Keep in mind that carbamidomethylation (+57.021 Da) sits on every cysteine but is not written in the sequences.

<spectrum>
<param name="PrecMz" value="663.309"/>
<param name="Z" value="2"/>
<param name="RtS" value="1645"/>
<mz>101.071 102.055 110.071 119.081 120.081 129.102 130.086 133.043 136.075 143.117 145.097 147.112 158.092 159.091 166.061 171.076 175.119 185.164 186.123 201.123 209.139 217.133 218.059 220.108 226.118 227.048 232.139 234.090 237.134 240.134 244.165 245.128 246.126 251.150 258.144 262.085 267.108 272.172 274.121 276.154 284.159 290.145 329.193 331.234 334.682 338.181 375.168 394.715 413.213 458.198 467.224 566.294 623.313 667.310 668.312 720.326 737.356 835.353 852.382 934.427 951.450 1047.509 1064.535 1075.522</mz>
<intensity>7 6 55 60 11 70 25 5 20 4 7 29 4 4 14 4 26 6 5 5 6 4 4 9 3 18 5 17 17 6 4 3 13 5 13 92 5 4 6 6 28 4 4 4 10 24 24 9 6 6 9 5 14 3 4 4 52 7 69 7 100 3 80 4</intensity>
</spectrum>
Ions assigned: y(1) +R = 175.12; y(2) +Y = 338.18; y(3) +E = 467.22; y(4) +V = 566.29; y(5) +G = 623.31; y(6) +N = 737.36; y(7) +D = 852.38; y(8) +V = 951.45; y(9) +I = 1064.54; b(2) +TC = 262.09; b(3) +I = 375.17; y(1)-NH3 = 158.09; y(6)-NH3 = 720.33; y(7)-NH3 = 835.35; y(8)-NH3 = 934.43; y(9)-NH3 = 1047.51; a(2) = 234.09; int(CI-CO) = 246.13; int(CI) = 274.12; imm. E = 102.06; imm. C(cam) = 133.04; imm. Y = 136.08
Possible peptides:
  TCIVDNGVEYR (0.99)
Modified residues: only the fixed ones | Molecular formula: C55H88N16O20S | Monoisotopic mass: 1324.6082 Da | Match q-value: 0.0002 | Observed mass: 1324.603 Da

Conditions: Digested with trypsin. Data were collected on Q Exactive HF-X.